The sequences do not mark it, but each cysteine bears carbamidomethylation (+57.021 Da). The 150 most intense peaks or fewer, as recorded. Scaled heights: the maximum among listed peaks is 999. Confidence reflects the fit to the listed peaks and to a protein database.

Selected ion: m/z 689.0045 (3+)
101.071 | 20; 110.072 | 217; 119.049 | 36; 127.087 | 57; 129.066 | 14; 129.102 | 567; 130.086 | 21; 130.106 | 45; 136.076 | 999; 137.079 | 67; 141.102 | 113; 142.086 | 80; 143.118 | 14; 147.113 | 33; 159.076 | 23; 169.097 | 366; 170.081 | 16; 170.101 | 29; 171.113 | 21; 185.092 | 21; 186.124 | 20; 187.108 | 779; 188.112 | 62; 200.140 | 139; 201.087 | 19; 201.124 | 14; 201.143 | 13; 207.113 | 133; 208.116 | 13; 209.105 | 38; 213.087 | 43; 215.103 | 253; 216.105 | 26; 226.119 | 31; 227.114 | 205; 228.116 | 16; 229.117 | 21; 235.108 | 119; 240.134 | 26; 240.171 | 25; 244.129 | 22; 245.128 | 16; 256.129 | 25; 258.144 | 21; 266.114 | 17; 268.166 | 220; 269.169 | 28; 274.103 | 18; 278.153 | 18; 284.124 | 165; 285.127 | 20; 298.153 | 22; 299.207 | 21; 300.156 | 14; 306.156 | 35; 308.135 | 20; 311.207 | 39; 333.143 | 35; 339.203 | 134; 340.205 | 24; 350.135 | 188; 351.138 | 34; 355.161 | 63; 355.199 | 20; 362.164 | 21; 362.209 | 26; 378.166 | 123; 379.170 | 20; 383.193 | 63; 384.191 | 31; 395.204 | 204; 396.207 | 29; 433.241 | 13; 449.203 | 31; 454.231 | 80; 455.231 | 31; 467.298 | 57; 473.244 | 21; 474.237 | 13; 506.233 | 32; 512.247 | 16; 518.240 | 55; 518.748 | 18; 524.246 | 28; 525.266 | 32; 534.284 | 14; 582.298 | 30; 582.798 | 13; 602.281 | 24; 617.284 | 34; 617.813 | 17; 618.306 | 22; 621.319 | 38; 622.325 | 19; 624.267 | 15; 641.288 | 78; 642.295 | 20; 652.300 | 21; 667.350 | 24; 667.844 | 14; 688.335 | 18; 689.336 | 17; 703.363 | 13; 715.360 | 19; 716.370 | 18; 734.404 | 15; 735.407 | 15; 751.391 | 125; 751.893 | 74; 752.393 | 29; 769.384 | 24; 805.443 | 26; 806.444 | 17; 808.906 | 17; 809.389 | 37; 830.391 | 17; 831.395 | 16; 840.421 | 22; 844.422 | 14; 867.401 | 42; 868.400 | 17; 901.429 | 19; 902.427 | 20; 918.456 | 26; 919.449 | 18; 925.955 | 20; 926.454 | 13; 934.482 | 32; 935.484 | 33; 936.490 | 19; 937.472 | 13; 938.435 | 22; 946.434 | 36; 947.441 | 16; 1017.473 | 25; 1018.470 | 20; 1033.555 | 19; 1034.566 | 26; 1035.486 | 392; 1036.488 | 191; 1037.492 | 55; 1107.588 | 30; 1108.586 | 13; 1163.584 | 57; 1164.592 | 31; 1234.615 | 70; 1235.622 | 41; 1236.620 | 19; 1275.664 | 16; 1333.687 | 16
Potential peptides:
  DVYADPAVAKPASQQEPAHA | 99%
Molecular formula: C90H137N25O31
Theoretical neutral mass: 2063.9912 Da
Precursor mass error: +0.2 ppm
Matched intensity: 74%
Bonds covered: 15 of 19
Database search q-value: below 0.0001
Taxon: Bordetella bronchiseptica
Fragment assignments:
imm. Q: 101.071
imm. H: 110.072
imm. Y: 136.076
imm. Y iso1: 137.079
internal PA-CO: 141.102
internal AV-CO: 143.118
internal PA: 169.097
internal PA iso1: 170.101
internal AV: 171.113
internal DP-CO: 185.092
a2: 187.108
a2 iso1: 188.112
internal AK: 200.140
internal AK iso1: 201.143
internal YA-CO: 207.113
internal YA-CO iso1: 208.116
y2-H2O: 209.105
internal DP: 213.087
b2: 215.103
b2 iso1: 216.105
y2: 227.114
y2 iso1: 228.116
internal YA: 235.108
internal PAS: 256.129
internal PAV: 268.166
internal PAV iso1: 269.169
internal ADP: 284.124
internal ADP iso1: 285.127
y3: 298.153
internal VAK: 299.207
internal PAH: 306.156
internal PAVA: 339.203
internal PAVA iso1: 340.205
internal YAD: 350.135
internal YAD iso1: 351.138
internal QEP: 355.161
b3: 378.166
b3 iso1: 379.170
internal DPAV: 383.193
internal PASQ: 384.191
y4: 395.204
y4 iso1: 396.207
b4: 449.203
internal PAVAK: 467.298
y5-H2O: 506.233
internal PASQQ: 512.247
y5: 524.246
y11++: 582.298
y11++ iso1: 582.798
y12++: 617.813
internal PASQQE: 641.288
internal PASQQE iso1: 642.295
y6: 652.300
y13++: 667.350
y15++: 751.391
y15++ iso1: 751.893
y15++ iso2: 752.393
y16++: 808.906
y17++: 844.422
y8: 867.401
y8 iso1: 868.400
b9: 902.427
y18++: 925.955
y18++ iso1: 926.454
y9: 938.435
y10-H2O: 1017.473
y10-H2O iso1: 1018.470
y10: 1035.486
y10 iso1: 1036.488
y10 iso2: 1037.492
y11: 1163.584
y11 iso1: 1164.592
y12: 1234.615
y12 iso1: 1235.622
y12 iso2: 1236.620
y13: 1333.687
Likely also present: TGDKAEIDAKVEALSTASQK (3+, m/z 688.03): y1 147.113, b2 159.076, b3 274.103, y4 433.241, b6 602.281, y6 621.319, b7 715.360, y7 734.404, y8 805.443, b8 830.391, b9 901.429, y9 934.482, y10 1033.555

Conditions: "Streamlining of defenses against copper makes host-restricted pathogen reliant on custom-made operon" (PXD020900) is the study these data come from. Sample species: Bordetella bronchiseptica. Sample details: material: cells; medium: Stainer-Scholte medium. The protease here was trypsin. Run on Q Exactive.